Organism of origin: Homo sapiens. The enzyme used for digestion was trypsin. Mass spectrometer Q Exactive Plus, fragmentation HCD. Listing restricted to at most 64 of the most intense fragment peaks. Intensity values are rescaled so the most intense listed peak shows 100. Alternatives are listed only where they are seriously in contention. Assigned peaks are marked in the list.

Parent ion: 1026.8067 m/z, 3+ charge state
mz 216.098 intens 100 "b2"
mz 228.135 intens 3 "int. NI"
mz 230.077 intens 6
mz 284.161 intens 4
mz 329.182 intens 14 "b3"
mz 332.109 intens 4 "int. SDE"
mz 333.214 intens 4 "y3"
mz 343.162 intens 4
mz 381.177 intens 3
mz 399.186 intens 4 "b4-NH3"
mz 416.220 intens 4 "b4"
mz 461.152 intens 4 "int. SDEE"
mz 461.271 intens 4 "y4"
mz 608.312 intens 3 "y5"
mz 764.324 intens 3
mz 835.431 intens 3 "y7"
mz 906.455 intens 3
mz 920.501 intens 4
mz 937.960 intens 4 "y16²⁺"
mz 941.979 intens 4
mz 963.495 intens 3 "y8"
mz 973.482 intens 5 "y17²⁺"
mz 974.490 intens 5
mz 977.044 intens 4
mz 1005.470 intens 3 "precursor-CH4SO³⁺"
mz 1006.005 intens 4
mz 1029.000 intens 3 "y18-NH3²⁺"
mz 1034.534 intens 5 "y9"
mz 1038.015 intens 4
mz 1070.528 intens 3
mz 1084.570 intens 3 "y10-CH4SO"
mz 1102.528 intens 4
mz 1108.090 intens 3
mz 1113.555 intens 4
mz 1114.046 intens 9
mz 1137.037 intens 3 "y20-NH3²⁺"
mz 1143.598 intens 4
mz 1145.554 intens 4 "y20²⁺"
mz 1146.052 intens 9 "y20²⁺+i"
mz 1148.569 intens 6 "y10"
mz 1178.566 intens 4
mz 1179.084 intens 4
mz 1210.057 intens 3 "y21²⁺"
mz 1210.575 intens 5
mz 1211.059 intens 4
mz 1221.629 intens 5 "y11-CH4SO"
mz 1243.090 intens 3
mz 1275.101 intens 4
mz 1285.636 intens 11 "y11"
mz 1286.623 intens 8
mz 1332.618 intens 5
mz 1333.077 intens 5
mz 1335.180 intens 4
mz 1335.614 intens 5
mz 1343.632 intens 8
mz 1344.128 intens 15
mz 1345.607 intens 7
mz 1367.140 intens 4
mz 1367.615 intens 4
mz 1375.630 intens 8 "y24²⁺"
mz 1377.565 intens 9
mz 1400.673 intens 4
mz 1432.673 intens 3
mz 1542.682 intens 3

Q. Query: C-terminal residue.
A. Lysine [K].

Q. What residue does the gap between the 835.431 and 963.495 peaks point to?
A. Taking the difference yields 128.064, in agreement with glutamine (Q), residue mass 128.059.

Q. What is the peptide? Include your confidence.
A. TNISDEESEQATEM(ox)LVHNAQNLM(ox)QSVK [99%]

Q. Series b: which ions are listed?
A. b2, b3 and b4.